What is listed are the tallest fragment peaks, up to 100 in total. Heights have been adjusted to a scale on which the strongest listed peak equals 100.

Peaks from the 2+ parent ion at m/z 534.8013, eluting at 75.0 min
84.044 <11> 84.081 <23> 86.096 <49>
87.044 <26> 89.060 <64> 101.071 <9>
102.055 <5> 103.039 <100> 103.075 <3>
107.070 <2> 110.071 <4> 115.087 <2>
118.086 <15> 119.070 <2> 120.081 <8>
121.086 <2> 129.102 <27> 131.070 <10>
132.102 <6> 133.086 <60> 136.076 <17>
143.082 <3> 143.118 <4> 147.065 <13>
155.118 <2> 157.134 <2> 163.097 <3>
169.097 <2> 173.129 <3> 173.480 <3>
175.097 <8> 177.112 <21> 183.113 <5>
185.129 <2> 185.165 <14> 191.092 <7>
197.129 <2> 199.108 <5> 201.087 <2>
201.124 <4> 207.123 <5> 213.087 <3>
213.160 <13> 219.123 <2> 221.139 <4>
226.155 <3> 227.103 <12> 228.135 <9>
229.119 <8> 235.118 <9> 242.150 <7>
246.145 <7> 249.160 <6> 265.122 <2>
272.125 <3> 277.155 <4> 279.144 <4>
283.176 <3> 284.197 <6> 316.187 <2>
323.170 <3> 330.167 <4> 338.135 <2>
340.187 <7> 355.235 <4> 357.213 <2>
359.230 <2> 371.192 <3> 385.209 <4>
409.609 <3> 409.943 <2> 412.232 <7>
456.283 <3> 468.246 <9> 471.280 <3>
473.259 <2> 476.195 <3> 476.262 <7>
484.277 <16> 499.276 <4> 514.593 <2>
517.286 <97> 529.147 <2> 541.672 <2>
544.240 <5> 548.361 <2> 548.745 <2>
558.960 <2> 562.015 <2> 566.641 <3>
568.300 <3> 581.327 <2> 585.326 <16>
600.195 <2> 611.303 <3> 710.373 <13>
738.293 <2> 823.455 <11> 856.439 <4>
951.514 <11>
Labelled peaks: y1 at 118.086, y2 at 246.145, y3 at 359.230, y5 at 585.326, y8 at 856.439, b2 at 213.160, b3 at 284.197, b4 at 355.235, b5 at 484.277, b6 at 581.327, b7 at 710.373, b8 at 823.455, b9 at 951.514, y2-H2O at 228.135, y2-NH3 at 229.119, y5-NH3 at 568.300, a2 at 185.165, a5 at 456.283, int(AAE) at 272.125, int(PEL) at 340.187, int(ELQ) at 371.192, int(LAAE) at 385.209, int(PELQ) at 468.246, E-H2O immonium at 84.044, L/I immonium at 86.096, Q immonium at 101.071, E immonium at 102.055
Potential peptides:
* VLAAEPELQV: almost certain
Modified residues: none; Chemical formula: C48H81N11O16; Theoretical neutral mass: 1067.5863 Da; Mass error: +1.7 ppm; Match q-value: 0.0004; Taxon: Homo sapiens; Precursor neutral mass: 1067.588 Da; Stretches of unproven order: V1-L2

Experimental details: Species sampled: Homo sapiens. The sample: run type: fraction series; strain: SK-N-MC expressing HLA-A*02:01; material: cells; health: Ewing sarcoma; treatment: interferon gamma; dose: 100 IU/mL; time: 24 h; extract: HLA class I peptides (bb7.2 immunoprecipitation); fraction: 10. Prep note: protease digestion skipped. Mass spectrometer: Orbitrap Fusion. Fragmentation method: HCD.